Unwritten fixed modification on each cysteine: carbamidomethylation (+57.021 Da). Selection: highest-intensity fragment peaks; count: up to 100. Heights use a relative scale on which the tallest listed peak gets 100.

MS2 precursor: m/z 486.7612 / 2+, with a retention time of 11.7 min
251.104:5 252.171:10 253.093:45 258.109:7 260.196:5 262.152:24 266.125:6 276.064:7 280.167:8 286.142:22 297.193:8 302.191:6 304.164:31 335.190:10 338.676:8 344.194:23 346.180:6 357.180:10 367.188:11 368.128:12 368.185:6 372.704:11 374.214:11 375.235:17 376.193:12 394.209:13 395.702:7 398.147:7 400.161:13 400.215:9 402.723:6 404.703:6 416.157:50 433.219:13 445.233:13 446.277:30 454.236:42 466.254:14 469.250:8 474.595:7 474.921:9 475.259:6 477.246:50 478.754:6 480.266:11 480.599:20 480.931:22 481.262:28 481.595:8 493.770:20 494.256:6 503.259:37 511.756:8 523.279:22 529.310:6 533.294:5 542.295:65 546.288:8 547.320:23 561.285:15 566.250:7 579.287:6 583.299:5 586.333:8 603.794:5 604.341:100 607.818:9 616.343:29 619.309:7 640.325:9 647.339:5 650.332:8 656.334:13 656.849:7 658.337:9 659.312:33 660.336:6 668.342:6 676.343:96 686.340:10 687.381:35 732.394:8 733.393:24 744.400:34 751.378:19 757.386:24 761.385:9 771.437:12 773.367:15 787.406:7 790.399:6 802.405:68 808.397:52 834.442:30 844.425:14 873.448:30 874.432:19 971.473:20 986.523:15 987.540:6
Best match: VADAIEAQR [high]
Modifications: none
Formula: C40H69N13O15
Calculated monoisotopic mass: 971.5036 Da
Mass error: +4.4 ppm
Cleavages seen: 6 of 8
Measured neutral mass: 971.508 Da
Stretches of unproven order: A7-R9
Fragment annotation: 802.405 (y(7)), 503.259 (y(4)), 687.381 (y(6)), 873.448 (y(8)), 616.343 (y(5)), 344.194 (y(6)(2+)), 286.142 (b(3)), 374.214 (y(3)), 335.190 (y(6)-18(2+)), 357.180 (b(4))
Probable second peptide in the scan: YGM[+15.9949]GTAISR, 2+, precursor 486.23. Ions: 262.152 (y(2)), 368.128 (b(3)), 375.235 (y(3)), 446.277 (y(4)), 547.320 (y(5)), 604.341 (y(6)), 751.378 (y(7)), 808.397 (y(8))

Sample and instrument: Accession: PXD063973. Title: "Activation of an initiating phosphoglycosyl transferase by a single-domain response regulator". Taxon: Myxococcus xanthus DK 1622. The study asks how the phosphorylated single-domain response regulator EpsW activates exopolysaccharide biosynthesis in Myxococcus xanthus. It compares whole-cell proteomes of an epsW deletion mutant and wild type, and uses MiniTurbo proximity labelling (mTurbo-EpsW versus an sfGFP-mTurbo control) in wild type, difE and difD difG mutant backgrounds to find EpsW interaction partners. Recorded for this sample: strain: DK1622 background; material: cells. Protein cleavage by trypsin. Spectra from Orbitrap Exploris 480, fragmentation method HCD.